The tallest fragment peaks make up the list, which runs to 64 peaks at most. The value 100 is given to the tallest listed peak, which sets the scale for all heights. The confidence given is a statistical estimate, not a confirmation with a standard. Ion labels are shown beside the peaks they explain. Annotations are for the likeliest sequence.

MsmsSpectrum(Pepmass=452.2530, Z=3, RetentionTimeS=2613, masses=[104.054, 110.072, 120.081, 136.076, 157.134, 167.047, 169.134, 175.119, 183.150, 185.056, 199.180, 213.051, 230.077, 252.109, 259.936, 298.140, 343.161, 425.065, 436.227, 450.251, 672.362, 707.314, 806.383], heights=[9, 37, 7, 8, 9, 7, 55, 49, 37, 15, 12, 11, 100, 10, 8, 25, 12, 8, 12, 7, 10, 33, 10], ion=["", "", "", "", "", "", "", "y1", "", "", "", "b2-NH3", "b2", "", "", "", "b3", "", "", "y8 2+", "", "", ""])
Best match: DNILPIDATARR
Match confidence: probable, 90%
Elemental formula: C57H99N19O19 | Calculated mass: 1353.7365 Da | Intensity explained: 37% | Backbone bonds with an ion: 4 of 11 | Neutral mass: 1353.737 Da | Stretches of unproven order: D1-N2, P5-R11

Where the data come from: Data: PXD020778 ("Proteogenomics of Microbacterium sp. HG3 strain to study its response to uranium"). The origin of the sample is Microbacterium sp. Proteins were cut into peptides with trypsin. Instrument used: Q Exactive HF.